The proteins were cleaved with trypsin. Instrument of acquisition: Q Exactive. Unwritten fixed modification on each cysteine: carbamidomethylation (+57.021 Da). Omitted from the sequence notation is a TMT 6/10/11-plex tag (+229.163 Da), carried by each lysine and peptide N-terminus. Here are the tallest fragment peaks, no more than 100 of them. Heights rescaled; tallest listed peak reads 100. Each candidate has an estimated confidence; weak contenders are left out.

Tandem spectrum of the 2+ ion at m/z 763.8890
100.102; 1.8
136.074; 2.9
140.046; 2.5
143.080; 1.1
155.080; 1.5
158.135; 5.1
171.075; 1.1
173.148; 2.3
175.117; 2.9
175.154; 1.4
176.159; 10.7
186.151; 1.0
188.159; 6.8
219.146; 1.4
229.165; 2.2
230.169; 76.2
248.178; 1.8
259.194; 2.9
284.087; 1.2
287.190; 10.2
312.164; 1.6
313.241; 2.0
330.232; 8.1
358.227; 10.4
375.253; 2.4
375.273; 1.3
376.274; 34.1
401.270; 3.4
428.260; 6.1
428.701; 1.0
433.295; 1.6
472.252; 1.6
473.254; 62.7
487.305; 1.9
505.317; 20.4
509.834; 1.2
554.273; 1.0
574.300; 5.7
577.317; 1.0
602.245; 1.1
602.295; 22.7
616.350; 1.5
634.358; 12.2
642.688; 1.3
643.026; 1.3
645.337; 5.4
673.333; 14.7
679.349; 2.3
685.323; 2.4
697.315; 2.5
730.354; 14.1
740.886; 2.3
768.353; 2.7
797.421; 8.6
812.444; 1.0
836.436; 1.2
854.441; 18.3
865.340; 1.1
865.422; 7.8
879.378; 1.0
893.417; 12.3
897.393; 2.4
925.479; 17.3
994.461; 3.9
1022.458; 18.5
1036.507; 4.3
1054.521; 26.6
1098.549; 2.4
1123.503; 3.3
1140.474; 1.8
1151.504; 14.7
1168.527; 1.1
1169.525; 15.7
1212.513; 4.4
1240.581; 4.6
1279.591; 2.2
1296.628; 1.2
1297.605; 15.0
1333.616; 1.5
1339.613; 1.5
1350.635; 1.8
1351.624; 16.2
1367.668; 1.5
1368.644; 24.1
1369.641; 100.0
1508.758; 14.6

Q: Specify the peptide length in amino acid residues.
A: 10 residues.

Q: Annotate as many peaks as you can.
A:
376.274 y1+ +K
505.317 y2+ +E
634.358 y3+ +E
797.421 y4+ +Y
854.441 y5+ +G
925.479 y6+ +A
1054.521 y7+ +E
1240.581 y9+ +AD
287.190 b1+ +G
358.227 b2+ +A
473.254 b3+ +D
602.295 b4+ +E
673.333 b5+ +A
730.354 b6+ +G
893.417 b7+ +Y
1022.458 b8+ +E
1151.504 b9+ +E
487.305 y2-H2O+
616.350 y3-H2O+
836.436 y5-H2O+
1036.507 y7-H2O+
259.194 a1+
330.232 a2+
574.300 a4+
645.337 a5+
865.422 a7+
994.461 a8+
1123.503 a9+
136.074 Imm-Y
230.169 tag ion

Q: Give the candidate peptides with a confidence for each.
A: GADEAGYEEK, 99%

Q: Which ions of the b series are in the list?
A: b1, b2, b3, b4, b5, b6, b7, b8 and b9.

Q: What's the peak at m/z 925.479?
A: The peak at m/z 925.479 belongs to y6+, i.e. the last 6 residues (AGYEEK), charge 1+.

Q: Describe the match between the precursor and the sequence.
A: Calculation gives m/z 763.8906, hence an error of -2.1 ppm.

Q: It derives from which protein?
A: serine--tRNA ligase (NEMVEDRAFT_v1g239510, A7RN37), residues 254 to 263.